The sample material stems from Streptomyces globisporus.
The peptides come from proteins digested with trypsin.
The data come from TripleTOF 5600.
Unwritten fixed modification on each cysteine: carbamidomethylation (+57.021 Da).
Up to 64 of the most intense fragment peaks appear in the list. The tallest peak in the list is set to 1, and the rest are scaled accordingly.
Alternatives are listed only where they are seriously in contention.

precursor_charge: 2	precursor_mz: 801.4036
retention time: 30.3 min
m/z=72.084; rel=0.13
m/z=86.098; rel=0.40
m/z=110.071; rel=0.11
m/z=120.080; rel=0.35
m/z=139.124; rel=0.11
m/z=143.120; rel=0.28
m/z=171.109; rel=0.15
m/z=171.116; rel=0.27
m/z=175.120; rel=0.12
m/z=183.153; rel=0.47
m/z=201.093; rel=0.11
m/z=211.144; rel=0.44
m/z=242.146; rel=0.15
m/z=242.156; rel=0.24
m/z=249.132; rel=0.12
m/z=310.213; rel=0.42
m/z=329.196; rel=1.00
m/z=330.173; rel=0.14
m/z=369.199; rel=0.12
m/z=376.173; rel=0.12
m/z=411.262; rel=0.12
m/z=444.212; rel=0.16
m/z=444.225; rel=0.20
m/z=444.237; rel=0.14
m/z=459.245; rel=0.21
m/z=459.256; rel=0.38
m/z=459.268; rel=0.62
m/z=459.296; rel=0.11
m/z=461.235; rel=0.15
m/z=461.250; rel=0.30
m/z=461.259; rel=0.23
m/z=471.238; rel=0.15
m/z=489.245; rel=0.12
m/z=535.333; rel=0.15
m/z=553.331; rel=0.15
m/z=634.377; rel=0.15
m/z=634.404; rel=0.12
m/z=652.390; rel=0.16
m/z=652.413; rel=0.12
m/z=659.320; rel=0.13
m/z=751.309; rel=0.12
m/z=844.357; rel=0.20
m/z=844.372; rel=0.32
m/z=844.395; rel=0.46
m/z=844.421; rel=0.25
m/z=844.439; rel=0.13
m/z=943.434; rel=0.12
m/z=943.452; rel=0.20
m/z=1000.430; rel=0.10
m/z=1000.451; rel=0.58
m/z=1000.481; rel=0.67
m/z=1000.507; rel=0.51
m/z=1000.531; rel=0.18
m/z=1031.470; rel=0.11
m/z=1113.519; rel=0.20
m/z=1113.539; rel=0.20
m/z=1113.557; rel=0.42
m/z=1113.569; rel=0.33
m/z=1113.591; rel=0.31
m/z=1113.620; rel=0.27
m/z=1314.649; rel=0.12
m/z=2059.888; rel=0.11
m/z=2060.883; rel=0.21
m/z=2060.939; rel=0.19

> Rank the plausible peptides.
GGFGGILGVGQGSAN[+0.9840]GPR
Confidence in the match: 0.98

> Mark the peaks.
* 72.084 = immonium V
* 86.098 = immonium L/I
* 120.080 = immonium F
* 175.120 = y1
* 329.196 = y3
* 444.225 = y4
* 461.250 = a6
* 471.238 = b6-H2O
* 489.245 = b6
* 659.320 = y7
* 844.395 = y9
* 943.452 = y10
* 1000.481 = y11
* 1000.531 = b12
* 1113.569 = y12